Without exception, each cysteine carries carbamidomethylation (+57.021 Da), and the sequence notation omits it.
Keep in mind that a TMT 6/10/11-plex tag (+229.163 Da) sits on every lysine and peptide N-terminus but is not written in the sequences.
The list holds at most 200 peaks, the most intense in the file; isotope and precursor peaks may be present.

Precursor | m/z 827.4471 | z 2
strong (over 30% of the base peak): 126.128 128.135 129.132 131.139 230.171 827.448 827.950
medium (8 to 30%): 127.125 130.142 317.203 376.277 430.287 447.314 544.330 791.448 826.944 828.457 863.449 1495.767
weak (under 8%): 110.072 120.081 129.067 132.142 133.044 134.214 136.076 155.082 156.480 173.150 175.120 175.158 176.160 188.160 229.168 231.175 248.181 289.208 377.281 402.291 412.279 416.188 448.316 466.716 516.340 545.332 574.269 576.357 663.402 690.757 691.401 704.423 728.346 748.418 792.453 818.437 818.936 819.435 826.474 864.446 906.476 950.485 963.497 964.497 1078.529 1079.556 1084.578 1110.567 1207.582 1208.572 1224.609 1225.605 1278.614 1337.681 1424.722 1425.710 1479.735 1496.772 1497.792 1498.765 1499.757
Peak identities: 376.277 (y1 +K), 447.314 (y2 +A), 576.357 (y3 +E), 704.423 (y4 +Q), 791.448 (y5 +S), 906.476 (y6 +D), 963.497 (y7 +G), 1110.567 (y8 +F), 1224.609 (y9 +N), 317.203 (b1 +S), 430.287 (b2 +I), 544.330 (b3 +N), 691.401 (b4 +F), 748.418 (b5 +G), 863.449 (b6 +D), 950.485 (b7 +S), 1207.582 (b9 +QE), 1278.614 (b10 +A), 412.279 (b2-H2O), 289.208 (a1), 402.291 (a2), 516.340 (a3), 663.402 (a4), 818.437 (p-H2O++), 818.936 (p-NH3++), 827.448 (p++), 120.081 (imm F), 230.171 (cleaved tag), 126.128 (reporter), 127.125 (reporter), 128.135 (reporter), 129.132 (reporter), 130.142 (reporter), 131.139 (reporter), 132.142 (reporter isotope), 231.175 (cleaved tag isotope), 377.281 (y1 isotope), 448.316 (y2 isotope), 545.332 (b3 isotope), 792.453 (y5 isotope), 819.435 (p-NH3++ isotope), 827.950 (p++ isotope), 828.457 (p++ 2nd isotope), 864.446 (b6 isotope), 964.497 (y7 isotope), 1225.605 (y9 isotope)
Suggested sequence: SINFGDSQEAK
Confidence: 0.99
Formula: C66[13C]8H118N16[15N]2O24
Theoretical neutral mass: 1652.8775 Da
Precursor mass error: +1.3 ppm
Explained intensity: 89%
Backbone bonds with an ion: 10 of 10
Protein: Serpin domain-containing protein (SERPINA4, A0ABI7Y024)
Taxon: Felis catus
Specificity: one end was not made by the enzyme
Stretches of unproven order: none

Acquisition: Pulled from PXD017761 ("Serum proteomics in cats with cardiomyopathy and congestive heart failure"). The sample was prepared from Felis catus. Sample conditions: material: serum. Protease for the digest: trypsin. Run on Q Exactive.